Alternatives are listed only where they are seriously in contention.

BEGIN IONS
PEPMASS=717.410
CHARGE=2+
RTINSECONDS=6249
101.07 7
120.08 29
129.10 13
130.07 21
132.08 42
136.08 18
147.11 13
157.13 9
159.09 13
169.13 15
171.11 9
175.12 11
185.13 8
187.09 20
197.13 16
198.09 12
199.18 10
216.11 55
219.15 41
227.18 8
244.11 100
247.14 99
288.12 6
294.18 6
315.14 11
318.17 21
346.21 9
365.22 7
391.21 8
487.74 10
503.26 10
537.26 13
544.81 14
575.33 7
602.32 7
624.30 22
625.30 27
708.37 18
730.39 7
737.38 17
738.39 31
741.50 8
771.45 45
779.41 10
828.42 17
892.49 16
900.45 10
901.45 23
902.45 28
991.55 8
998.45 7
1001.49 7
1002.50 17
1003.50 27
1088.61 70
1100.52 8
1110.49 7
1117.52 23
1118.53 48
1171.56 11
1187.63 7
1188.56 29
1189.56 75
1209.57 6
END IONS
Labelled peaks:
- 318.17: y3
- 708.37: y7
- 779.41: y8
- 892.49: y9
- 991.55: y10
- 1088.61: y11
- 544.81: y11++
- 247.14: b2
- 346.21: b3
- 219.15: a2
- 391.21: internal PHGV
- 120.08: F immonium
Proposed sequence: VFVPVLAPHGVPTT
Est. probability: 0.99
Alternatives: none
Modifications: none
Chemical formula: C69H108N16O17
Share of listed intensity explained: 26%
Backbone bonds with an ion: 7 of 13
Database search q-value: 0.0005
Peptide ends: one end was not made by the enzyme
Order taken from the database: V1-F2, P8-V11, P12-T14

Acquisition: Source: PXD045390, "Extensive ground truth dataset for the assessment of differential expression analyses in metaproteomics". For digestion, trypsin was used. Peptides were fragmented with HCD and the spectra were recorded on Orbitrap Exploris 480.